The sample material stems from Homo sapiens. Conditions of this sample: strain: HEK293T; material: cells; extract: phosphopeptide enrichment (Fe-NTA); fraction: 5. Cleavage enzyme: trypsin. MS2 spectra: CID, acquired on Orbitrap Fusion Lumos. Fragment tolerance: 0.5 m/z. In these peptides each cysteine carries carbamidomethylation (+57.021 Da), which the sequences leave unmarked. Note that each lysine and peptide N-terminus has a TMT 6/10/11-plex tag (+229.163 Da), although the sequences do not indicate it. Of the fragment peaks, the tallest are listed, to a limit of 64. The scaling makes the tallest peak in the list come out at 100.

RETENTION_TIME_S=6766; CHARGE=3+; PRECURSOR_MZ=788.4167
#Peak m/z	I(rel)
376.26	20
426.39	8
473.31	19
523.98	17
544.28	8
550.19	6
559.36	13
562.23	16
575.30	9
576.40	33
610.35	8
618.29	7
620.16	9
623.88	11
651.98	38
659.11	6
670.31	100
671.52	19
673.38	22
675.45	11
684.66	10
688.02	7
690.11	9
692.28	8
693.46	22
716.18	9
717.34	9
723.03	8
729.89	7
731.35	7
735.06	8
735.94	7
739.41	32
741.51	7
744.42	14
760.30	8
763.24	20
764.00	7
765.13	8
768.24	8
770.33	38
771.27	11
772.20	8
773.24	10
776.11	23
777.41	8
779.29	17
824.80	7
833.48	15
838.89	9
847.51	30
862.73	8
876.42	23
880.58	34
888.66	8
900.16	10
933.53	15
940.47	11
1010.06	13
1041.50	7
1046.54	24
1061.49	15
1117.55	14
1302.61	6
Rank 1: LT[+79.9663]PAAIGIANAT[+79.9663]PIPGDLLR
Reliability: 99%
Close rivals: none
Modifications: phosphorylation on T2 and phosphorylation on T12
Monoisotopic mass: 2362.2266 Da
Bond coverage: 9 of 19
From protein: Tau-tubulin kinase 2 (TTBK2, Q6IQ55)
Location: 321-340
Observed mass: 2362.228 Da
Identified fragments:
y6: 670.31
y8: 880.58
y9: 1061.49
y11++: 623.88
y14++: 744.42
b4: 692.28
b5: 763.24
b6: 876.42
b7: 933.53
b8: 1046.54
b9: 1117.55
b11: 1302.61
b11++: 651.98
b14++: 847.51
y12-H3PO4++: 610.35
b2-H3PO4: 426.39
b12-H3PO4++: 693.46